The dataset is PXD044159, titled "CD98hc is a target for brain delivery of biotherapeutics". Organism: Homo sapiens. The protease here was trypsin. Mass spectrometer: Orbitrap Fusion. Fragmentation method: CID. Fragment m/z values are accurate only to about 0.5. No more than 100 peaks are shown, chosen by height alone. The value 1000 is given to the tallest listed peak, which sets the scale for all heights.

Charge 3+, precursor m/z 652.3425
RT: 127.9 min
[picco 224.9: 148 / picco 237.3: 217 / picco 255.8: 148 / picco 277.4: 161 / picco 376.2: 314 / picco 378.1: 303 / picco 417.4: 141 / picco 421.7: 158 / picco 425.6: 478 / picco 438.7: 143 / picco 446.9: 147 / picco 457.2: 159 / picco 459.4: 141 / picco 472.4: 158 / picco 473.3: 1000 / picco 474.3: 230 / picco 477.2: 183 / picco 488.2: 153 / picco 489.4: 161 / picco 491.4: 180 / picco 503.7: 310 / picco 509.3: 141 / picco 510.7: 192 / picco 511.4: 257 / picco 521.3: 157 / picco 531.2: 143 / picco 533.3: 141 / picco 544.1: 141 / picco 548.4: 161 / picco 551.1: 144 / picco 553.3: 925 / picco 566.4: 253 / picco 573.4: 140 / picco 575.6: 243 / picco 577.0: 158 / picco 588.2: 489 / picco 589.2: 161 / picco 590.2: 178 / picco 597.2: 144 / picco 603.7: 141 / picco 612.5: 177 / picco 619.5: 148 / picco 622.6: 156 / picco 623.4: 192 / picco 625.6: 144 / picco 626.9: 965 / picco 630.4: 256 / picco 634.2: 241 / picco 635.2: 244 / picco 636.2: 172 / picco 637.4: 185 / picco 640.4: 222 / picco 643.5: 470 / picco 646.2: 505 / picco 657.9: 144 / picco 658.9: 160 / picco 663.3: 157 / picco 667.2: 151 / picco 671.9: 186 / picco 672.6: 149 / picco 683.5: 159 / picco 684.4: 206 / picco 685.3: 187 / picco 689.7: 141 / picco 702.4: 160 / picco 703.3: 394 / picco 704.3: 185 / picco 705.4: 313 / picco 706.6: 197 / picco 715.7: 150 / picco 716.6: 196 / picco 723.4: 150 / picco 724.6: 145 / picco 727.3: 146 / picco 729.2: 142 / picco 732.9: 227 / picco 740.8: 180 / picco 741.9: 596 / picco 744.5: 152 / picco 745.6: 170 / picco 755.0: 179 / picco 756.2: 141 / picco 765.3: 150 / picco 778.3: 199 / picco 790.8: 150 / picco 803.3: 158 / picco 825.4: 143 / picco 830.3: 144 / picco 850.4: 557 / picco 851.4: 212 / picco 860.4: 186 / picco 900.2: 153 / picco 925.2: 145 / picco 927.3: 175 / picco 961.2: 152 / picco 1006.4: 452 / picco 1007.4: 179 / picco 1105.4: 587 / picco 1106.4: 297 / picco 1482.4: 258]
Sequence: [TMT6plex]-LNTFGDEVFN[Deamidated]DPK[TMT6plex], secure, 98%
Formula: C83[13C]8H137N17[15N]2O28
Theoretical neutral mass: 1954.0090 Da
Precursor error: -1.7 ppm
Backbone bonds with an ion: 9 of 12
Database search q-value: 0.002
Species: Homo sapiens
Residues whose order the peaks leave open: L1-N2, T3-F4, D6-E7
Peak assignments: y2 (473.3), b9^2 (626.9), b8^2 (553.3), b11^2 (741.9), b8 (1105.4), y5 (850.4), precursor-H2O^3 (646.2), y3 (588.2), y5^2 (425.6), b7 (1006.4), y4 (703.3), y1 (376.2), b4 (705.4), b7^2 (503.7), b8+i (1106.4), y2+i (474.3), b11-H2O^2 (732.9), y2^2 (237.3), y5+i (851.4), b10^2 (684.4), y4+i (704.3), b7+i (1007.4), y3+i (589.2), b2 (457.2), b12^2 (790.8), y8^2 (597.2)